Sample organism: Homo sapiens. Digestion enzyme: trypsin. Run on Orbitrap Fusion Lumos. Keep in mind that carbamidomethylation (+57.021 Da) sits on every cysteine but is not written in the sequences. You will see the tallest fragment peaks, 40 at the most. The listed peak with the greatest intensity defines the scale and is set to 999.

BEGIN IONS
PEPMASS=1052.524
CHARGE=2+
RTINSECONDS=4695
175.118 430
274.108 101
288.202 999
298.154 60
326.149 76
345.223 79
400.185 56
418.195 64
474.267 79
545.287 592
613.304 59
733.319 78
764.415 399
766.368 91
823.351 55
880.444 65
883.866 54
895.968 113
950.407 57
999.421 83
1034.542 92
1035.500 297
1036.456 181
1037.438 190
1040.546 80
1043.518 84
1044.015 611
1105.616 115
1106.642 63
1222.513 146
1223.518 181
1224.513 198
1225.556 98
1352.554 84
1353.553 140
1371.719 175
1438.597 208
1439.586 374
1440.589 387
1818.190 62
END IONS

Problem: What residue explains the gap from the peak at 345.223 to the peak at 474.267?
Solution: Between the peaks lies a gap of 129.044, matching glutamate (E), for which the residue mass is 129.043.

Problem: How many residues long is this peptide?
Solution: Residues: 17.

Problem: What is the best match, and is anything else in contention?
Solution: NAEFDRHELLIYEEVAR (prob. 99%)

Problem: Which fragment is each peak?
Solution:
m/z 175.118: y_1
m/z 345.223: y_3
m/z 474.267: y_4
m/z 613.304: b_10^2
m/z 733.319: b_6
m/z 764.415: y_12^2
m/z 766.368: y_6
m/z 999.421: b_8
m/z 1043.518: precursor-18^2
m/z 1044.015: precursor-17^2
m/z 1105.616: y_9
m/z 1371.719: y_11